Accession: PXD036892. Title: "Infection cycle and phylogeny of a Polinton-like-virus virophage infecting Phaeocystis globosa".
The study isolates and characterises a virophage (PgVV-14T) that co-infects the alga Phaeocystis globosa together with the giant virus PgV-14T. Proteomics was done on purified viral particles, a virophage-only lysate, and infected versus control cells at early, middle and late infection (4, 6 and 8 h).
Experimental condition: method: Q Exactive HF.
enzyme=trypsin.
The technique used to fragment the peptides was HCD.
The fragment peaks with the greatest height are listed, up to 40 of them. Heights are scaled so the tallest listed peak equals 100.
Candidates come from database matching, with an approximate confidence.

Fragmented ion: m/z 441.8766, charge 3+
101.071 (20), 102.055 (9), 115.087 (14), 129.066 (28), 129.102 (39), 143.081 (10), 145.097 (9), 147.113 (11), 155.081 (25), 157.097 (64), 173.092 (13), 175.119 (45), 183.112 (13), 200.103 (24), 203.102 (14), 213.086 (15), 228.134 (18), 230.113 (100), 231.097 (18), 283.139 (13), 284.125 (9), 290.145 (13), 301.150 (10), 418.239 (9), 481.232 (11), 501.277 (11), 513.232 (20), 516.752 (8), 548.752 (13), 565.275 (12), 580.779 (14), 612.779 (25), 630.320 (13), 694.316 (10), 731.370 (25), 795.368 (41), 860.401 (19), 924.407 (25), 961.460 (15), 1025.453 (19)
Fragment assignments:
157.097 → b2
175.119 → y1
795.368 → y6
129.102 → a2
129.066 → GA internal
155.081 → AT-H2O internal
612.779 → y11++
731.370 → y6-CH4SO
924.407 → y7
200.103 → GAA internal
513.232 → y8++
101.071 → GA-CO internal
1025.453 → y8
231.097 → TE internal
228.134 → b3
213.086 → TE-H2O internal
961.460 → y8-CH4SO
115.087 → AA-CO internal
580.779 → y11-CH4SO++
203.102 → TE-CO internal
630.320 → y5-CH4SO
548.752 → y9++
173.092 → AT internal
290.145 → y2
283.139 → y4++
565.275 → y4
501.277 → y4-CH4SO
481.232 → y8-CH4SO++
301.150 → GAAT internal
694.316 → y5
143.081 → AA internal
102.055 → E immonium
145.097 → AT-CO internal
418.239 → y3
516.752 → y9-CH4SO++
Leading candidate: VGAATETEM(ox)KDR (99%)
Formula: C52H90N16O22S
Calculated mass: 1322.6136 Da
Intensity explained: 82%
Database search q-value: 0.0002
Residues whose order the peaks leave open: none